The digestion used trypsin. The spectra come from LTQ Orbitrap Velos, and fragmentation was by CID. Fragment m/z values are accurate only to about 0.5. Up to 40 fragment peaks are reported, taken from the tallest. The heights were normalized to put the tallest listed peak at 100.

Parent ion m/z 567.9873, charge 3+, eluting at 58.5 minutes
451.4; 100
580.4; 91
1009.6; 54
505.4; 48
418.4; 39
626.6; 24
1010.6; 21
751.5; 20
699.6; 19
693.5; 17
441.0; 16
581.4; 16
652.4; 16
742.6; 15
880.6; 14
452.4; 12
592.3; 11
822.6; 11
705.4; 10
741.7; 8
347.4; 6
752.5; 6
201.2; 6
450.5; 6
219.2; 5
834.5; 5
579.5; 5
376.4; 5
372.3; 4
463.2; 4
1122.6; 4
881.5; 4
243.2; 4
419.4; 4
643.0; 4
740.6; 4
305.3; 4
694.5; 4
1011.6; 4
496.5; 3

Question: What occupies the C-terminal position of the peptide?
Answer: Lysine, symbol K.

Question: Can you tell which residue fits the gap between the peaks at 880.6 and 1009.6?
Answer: The gap comes to 129.0. The residue that fits is glutamate (E), residue mass 129.0.

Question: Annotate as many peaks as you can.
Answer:
y1: 451.4
y2: 580.4
y3: 693.5
y3++: 347.4
y4: 822.6
y8++: 643.0
b1: 418.4
b3: 652.4
b4: 751.5
b4++: 376.4
b5: 880.6
b5++: 441.0
b6: 1009.6
b7: 1122.6
b8++: 626.6
b6-H2O++: 496.5
b2 or b6++: 505.4
b1 isotope: 419.4
y1 isotope: 452.4
y2 isotope: 581.4
y3 isotope: 694.5
b4 isotope: 752.5
b5 isotope: 881.5
b6 isotope: 1010.6

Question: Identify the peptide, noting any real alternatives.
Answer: [iTRAQ8plex]-ISM[Oxidation]VEELEK[iTRAQ8plex] 0.99